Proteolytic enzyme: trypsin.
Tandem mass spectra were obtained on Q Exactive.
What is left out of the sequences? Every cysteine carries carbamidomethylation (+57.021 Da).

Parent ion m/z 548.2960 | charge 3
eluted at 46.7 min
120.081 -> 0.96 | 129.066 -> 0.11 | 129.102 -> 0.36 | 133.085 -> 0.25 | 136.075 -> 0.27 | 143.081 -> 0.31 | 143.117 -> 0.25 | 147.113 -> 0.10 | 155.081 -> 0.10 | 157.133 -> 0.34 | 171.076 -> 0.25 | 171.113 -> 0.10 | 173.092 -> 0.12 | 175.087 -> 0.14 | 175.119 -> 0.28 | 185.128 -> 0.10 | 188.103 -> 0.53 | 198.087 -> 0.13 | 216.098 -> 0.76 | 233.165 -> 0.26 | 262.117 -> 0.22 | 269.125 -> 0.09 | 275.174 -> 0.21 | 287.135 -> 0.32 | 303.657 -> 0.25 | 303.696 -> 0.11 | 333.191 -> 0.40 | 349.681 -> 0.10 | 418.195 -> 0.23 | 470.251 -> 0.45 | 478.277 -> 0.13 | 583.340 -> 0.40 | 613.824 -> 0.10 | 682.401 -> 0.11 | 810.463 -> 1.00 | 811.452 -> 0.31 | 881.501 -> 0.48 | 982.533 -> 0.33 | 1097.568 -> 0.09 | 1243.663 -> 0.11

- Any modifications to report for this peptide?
  No, nothing to report.

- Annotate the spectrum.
  810.463 (y7); 120.081 (imm. F); 216.098 (b2); 188.103 (a2); 881.501 (y8); 470.251 (y3); 333.191 (y2); 583.340 (y4); 129.102 (y1-18); 157.133 (AI-28 internal); 287.135 (b3); 143.117 (AV-28 internal); 262.117 (FN internal); 198.087 (b2-18); 173.092 (TA internal); 682.401 (y5); 129.066 (AG internal); 1243.663 (y11); 147.113 (y1); 185.128 (AI internal); 613.824 (y11-17^2+); 171.113 (AV internal); 155.081 (TA-18 internal); 269.125 (b3-18)

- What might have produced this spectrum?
  NTAIFNTAGAVLHWK
Assignment confidence: secure

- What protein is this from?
  Porin (WT26_28350, A0A1B4Q0R1, Burkholderia cepacia), residues 297 to 311 (other genes whose proteins hold it: 12).

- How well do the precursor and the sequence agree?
  Calculated m/z: 548.2949; error: +2.1 ppm.